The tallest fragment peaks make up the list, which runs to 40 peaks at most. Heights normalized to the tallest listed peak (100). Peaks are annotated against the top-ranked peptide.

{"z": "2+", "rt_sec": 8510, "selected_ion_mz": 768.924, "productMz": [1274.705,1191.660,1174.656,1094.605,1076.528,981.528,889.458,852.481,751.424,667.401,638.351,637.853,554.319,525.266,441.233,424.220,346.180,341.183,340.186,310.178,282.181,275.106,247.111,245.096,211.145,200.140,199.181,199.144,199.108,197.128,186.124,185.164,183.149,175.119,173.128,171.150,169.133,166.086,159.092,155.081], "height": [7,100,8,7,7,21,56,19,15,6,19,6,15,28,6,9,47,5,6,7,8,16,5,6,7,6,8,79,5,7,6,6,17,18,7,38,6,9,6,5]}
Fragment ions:
- y10, 1191.660
- b2, 199.144
- b3, 346.180
- a2, 171.150
- y4, 525.266
- y8, 981.528
- y5, 638.351
- y7, 852.481
- int PL-28, 183.149
- int PLETL, 554.319
- y6, 751.424
- y3, 424.220
- y10-17, 1174.656
- b3-64, 282.181
- y9, 1094.605
- y2, 310.178
- int PL, 211.145
- y11-64, 1274.705
- int PLE, 340.186
- int PLET, 441.233
- int M[Oxidation]P, 245.096
- int PLETLL, 667.401
- int VM[Oxidation], 247.111
Top hit: VVM[Oxidation]PLETLLTNYK
Assignment confidence: high
Chemical formula: C70H117N15O21S | Monoisotopic mass: 1535.8269 Da | Share of listed intensity explained: 73% | Residues the ladder does not order: Y12-K13

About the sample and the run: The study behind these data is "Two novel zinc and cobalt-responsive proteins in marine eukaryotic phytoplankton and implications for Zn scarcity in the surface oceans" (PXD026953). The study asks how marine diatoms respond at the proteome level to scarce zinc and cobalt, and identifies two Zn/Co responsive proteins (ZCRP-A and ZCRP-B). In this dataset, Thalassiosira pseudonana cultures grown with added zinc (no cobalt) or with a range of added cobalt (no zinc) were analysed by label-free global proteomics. Sample conditions: organism: Thalassiosira pseudonana; strain: CCMP1335; material: whole cells; treatment: cobalt added (no zinc); time: log phase; medium: EDTA-buffered trace metal seawater medium. Proteolysis was carried out with trypsin. The spectra were recorded on Q Exactive.